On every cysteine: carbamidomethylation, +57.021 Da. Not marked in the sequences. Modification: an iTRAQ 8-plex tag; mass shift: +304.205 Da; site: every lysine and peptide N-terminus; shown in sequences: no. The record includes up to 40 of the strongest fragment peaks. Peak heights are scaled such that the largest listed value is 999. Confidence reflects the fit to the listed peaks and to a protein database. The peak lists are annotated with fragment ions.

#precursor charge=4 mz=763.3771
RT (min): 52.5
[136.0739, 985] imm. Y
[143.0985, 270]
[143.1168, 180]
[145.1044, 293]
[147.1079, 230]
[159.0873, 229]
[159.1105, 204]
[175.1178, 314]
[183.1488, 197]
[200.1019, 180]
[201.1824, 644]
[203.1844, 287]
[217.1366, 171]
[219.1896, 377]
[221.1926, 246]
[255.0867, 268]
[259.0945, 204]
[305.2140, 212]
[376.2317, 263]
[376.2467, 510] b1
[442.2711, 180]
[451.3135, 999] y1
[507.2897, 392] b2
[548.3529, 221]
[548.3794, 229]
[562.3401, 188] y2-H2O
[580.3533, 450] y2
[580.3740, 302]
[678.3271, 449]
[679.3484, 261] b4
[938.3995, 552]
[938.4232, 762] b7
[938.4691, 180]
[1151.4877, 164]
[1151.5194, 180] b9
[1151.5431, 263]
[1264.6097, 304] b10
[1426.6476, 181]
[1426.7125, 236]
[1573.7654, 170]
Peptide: AMGN[Deamidated]SGDVNLYAQMIDDAEGLEK
Estimated confidence: 80%
Observed mass: 3049.479 Da

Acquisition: The sample was prepared from Arachis hypogaea. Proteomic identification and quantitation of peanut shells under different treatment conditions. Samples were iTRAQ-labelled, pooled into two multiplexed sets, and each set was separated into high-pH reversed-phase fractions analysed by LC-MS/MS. Recorded for this sample: run type: fraction series; material: shell; extract: high-pH reversed-phase peptide fraction; itraq channels: mixed treatment conditions. Protease used: trypsin. MS used: TripleTOF 5600.